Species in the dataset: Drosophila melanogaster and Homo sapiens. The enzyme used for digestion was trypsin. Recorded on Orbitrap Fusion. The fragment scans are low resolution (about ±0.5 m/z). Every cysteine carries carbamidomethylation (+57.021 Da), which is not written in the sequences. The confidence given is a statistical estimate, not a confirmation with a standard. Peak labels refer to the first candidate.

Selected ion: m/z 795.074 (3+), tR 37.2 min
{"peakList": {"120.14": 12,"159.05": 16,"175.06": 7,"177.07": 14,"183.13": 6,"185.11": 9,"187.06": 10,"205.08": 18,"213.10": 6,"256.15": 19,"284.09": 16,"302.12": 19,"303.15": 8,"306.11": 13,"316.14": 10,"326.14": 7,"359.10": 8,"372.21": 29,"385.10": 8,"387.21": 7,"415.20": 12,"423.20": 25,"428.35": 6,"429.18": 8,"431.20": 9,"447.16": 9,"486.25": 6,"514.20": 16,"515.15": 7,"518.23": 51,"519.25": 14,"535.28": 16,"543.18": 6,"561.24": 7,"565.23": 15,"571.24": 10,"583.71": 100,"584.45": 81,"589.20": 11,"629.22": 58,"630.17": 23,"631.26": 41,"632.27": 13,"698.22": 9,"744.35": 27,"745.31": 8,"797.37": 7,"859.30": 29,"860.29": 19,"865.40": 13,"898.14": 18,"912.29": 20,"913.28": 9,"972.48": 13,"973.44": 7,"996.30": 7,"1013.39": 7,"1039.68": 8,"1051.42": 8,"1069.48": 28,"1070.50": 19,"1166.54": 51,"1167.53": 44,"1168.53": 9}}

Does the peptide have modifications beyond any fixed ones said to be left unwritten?
Yes: oxidation on M8.

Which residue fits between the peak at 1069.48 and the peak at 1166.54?
The gap equals 97.06 and corresponds to proline (P), which has a residue mass of 97.05.

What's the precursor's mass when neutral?
The calculation (m/z − 1.00728) × 3 returns 2382.200 Da.

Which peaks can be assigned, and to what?
y1 +R: 175.06
y2 +Q: 303.15
y3 +Q: 431.20
y4 +S: 518.23
y5 +L: 631.26
y5^2+: 316.14
y6 +L: 744.35
y7 +D: 859.30
y8 +L: 972.48
y9 +P: 1069.48
y9^2+: 535.28
y10 +P: 1166.54
y10^2+: 583.71
y16^2+: 898.14
y18^2+ +PW: 1039.68
b2 +GF: 205.08
b3 +T: 306.11
b5 +PW: 589.20
y9-H2O: 1051.42
b2-H2O: 187.06
b4-H2O: 385.10
b5-H2O: 571.24
a2: 177.07
a5: 561.24
immonium F: 120.14
immonium W: 159.05
y4 isotope: 519.25
y5 isotope: 632.27
y6 isotope: 745.31
y7 isotope: 860.29
y8 isotope: 973.44
y9 isotope: 1070.50
y10 isotope: 1167.53

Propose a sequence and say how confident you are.
1. GFTPWPGM(ox)IVDPPLDLLSQQR (secure, 99%)

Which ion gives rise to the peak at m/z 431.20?
Ion y3 is the peak at m/z 431.20: the last 3 residues (QQR), charge 1+.